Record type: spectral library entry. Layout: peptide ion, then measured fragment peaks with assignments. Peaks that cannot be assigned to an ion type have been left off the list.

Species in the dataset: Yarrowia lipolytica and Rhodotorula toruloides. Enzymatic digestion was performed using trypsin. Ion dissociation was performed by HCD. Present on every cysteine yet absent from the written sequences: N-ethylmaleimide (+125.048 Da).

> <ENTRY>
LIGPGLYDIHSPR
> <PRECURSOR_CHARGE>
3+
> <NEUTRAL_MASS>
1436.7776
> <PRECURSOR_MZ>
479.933
#m/z	интенсивность	отнесение
110.071	14	immonium H
127.086	70	int(GP-28)
136.075	16	immonium Y
155.081	61	int(GP)
175.118	21	y1
199.180	596	a2
212.102	107	int(GPG)
227.175	114	b2
248.635	32	y4^2+
268.165	23	int(IGP)
272.172	62	y2
284.197	26	b3
305.177	51	y5^2+
325.187	59	int(IGPG)
359.204	154	y3
362.689	15	y6^2+
385.536	125	y10^3+
404.544	35	y11^3+
444.222	60	y7^2+
473.929	13	precursor-18^3+
496.263	140	y4
500.764	65	y8^2+
529.274	156	y9^2+
546.256	31	int(PGLYD)
568.798	13	y10-18^2+
577.801	281	y10^2+
597.306	92	y11-18^2+
606.312	1000	y11^2+
609.346	128	y5
662.853	83	y12^2+
724.373	191	y6
887.435	437	y7
1000.517	39	y8
1057.539	158	y9
//
ID confidence: 99%

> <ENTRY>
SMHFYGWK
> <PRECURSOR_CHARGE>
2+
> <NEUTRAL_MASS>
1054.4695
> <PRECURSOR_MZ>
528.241
#m/z	интенсивность	отнесение
110.070	157	immonium H
120.080	110	immonium F
129.101	110	y1-18
130.085	100	y1-17
147.112	157	y1
159.091	58	immonium W
191.084	175	a2
219.079	40	b2
257.138	24	int(HF-28)
269.105	21	int(MH)
285.133	52	int(HF)
333.191	44	y2
338.127	94	b3-18
356.138	202	b3
368.161	25	int(FYG)
390.213	81	y3
419.205	1000	y6^2+
475.212	29	a4
484.726	90	y7^2+
503.206	70	b4
553.276	170	y4
666.270	39	b5
700.344	376	y5
723.291	96	b6
837.403	419	y6
881.373	47	a7
909.369	75	b7
968.438	13	y7
//
ID confidence: 99%

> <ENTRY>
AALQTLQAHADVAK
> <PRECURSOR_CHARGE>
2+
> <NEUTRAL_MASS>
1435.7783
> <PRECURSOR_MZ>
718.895
#m/z	интенсивность	отнесение
110.071	44	immonium H
115.086	44	a2
129.101	88	y1-18
130.086	70	y1-17
143.081	93	b2
147.112	209	y1
209.102	45	int(AH)
212.102	50	int(QT-18)
218.148	217	y2
230.113	61	int(QT)
242.149	281	int(LQ)
256.164	218	b3
313.184	60	int(ALQ)
317.217	166	y3
325.187	74	int(LQT-18)
343.198	60	int(LQT)
384.223	127	b4
432.243	141	y4
467.259	116	b5-18
485.269	134	b5
503.281	187	y5
518.283	55	y10-18^2+
527.288	75	y10^2+
560.785	51	b11^2+
582.310	159	y11-18^2+
582.803	288	y11-17^2+
591.317	227	y11^2+
598.351	77	b6
638.849	139	y12-18^2+
640.340	327	y6
647.858	461	y12^2+
683.375	104	y13^2+
709.879	311	precursor-18^2+
711.375	437	y7
821.425	96	y8-18
822.408	251	y8-17
839.436	549	y8
906.512	57	a9
934.512	125	b9
952.520	595	y9
1005.544	66	b10
1053.565	1000	y10
1120.577	194	b11
1163.611	79	y11-18
1164.590	210	y11-17
1181.626	324	y11
1219.636	135	b12
1290.678	169	b13
1294.711	50	y12
//
ID confidence: 99%